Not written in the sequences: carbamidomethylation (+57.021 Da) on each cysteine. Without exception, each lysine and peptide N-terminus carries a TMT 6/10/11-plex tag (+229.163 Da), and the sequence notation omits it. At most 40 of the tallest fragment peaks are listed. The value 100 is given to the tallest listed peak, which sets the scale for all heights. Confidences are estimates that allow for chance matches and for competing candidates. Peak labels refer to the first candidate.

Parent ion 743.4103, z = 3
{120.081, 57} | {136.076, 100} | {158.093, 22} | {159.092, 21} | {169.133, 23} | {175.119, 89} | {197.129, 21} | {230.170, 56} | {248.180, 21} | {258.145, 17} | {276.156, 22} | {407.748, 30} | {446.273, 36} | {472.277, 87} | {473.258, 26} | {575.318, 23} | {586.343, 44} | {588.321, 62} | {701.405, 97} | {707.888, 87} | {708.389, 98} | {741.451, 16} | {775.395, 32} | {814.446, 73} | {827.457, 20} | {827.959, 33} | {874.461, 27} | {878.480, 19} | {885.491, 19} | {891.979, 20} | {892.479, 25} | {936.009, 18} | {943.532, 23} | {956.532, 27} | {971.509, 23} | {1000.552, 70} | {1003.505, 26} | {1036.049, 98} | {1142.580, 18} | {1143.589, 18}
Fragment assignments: y1 +R at 175.119, y4 +TGI at 446.273, y5 +E at 575.318, y7 +AE at 775.395, y8 +V at 874.461, y9 +E at 1003.505, y13^2+ at 707.888, y16^2+ +LID at 878.480, b2 +EN at 473.258, b3 +L at 586.343, b5 +ID at 814.446, b6 +A at 885.491, b7 +A at 956.532, b13^2+ at 827.457, b14^2+ +E at 891.979, y1-NH3 at 158.093, y10-NH3 at 1142.580, whole tag at 230.170, y13^2+ isotope at 708.389, b13^2+ isotope at 827.959, b14^2+ isotope at 892.479, y10-NH3 isotope at 1143.589
Putative peptide: ENLIDAAIREVAEETGIR (99%)
Mods: only the fixed ones
Elemental formula: C92[13C]4H163N26[15N]O33
Calculated monoisotopic mass: 2227.2011 Da
Mass error: +3.6 ppm
Explained intensity: 51%
Cleavages seen: 11 of 17
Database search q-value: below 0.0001
Precursor neutral mass: 2227.209 Da
Residues whose order the peaks leave open: E1-N2, I4-D5, I8-R9, A12-E13, T15-I17

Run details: The sample originates from Drosophila melanogaster. Experimental condition: extract: iPOND streptavidin pull-down of EdU-labelled nascent chromatin; multiplexed conditions: EdU pulse and thymidine chase replicates. Peptides were generated by digestion with trypsin. The fragmentation method was HCD.